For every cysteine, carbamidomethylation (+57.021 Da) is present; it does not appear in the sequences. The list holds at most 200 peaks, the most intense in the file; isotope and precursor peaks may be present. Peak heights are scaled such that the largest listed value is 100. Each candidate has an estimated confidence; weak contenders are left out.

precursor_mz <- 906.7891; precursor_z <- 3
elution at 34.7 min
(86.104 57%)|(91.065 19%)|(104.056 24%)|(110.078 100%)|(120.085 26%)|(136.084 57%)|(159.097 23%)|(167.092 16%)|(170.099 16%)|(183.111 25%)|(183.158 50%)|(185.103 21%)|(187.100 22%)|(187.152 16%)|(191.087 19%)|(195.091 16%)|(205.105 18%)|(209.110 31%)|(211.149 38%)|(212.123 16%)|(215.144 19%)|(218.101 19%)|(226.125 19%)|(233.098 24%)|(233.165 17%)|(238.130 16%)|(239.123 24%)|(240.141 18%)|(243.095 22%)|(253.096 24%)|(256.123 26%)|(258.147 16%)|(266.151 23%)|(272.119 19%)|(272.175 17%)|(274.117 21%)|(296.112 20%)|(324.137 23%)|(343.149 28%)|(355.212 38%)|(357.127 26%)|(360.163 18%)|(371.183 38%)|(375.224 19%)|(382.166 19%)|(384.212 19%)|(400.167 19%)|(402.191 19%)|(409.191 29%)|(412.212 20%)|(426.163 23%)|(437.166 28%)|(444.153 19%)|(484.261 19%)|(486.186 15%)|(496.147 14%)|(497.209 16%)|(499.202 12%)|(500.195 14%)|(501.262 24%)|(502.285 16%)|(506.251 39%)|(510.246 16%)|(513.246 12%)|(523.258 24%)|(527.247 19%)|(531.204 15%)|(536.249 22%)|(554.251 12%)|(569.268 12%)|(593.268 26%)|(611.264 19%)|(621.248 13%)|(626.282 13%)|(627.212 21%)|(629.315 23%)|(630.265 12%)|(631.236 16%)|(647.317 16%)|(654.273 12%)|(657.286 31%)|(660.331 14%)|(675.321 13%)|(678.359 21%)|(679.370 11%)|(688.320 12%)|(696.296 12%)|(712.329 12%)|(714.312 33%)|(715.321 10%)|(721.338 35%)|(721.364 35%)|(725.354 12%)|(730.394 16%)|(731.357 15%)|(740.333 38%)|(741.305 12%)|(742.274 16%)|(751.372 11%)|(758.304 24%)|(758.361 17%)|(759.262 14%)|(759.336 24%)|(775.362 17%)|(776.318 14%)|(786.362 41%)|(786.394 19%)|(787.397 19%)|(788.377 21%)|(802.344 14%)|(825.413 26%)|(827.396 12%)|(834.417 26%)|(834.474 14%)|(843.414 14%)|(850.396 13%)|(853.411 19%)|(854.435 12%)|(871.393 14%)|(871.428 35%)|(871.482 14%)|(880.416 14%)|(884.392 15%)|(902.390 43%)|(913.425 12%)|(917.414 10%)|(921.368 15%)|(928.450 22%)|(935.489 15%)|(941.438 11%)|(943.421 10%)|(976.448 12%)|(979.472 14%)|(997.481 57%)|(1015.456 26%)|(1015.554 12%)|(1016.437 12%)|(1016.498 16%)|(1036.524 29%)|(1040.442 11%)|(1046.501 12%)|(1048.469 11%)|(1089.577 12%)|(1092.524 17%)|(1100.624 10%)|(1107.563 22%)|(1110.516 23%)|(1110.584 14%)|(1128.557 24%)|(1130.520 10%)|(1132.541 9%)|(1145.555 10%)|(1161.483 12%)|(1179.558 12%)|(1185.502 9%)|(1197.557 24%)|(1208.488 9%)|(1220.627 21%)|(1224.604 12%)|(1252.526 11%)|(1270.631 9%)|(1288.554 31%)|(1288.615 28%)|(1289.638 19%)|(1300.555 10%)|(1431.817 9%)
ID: FGLSDHTIGSLCPILATALGASM(ox)IEK (0.90)
Modifications: oxidation on M23
Chemical formula: C119H196N30O38S2
Theoretical neutral mass: 2717.3768 Da
Mass error: -11.5 ppm
Bond coverage: 13 of 25
Protein match: Pseudaminic acid synthase (BIZ48_00305, A0A1Q9JB36)
Protein positions: 199-224
Order taken from the database: F1-G2, L3-H6, P13-I14, A18-L19, G20-K26
Annotation: 120.085: a(1), 205.105: b(2), 258.147: y(2)-H2O, 510.246: y(10)-NH3^2+, 657.286: b(6), 740.333: b(7)-H2O, 751.372: y(7), 758.361: b(7), 843.414: y(16)-H2O^2+, 853.411: b(8)-H2O, 871.428: b(8), 871.482: y(9)-CH4SO, 928.450: b(9), 935.489: y(9), 997.481: b(10)-H2O, 1015.456: b(10), 1036.524: y(10), 1089.577: y(11)-H2O, 1107.563: y(11), 1110.516: b(11)-H2O, 1128.557: b(11), 1220.627: y(12), 1288.615: b(12), 1289.638: b(12) 13C

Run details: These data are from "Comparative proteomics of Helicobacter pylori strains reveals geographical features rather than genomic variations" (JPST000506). Protease for the digest: trypsin.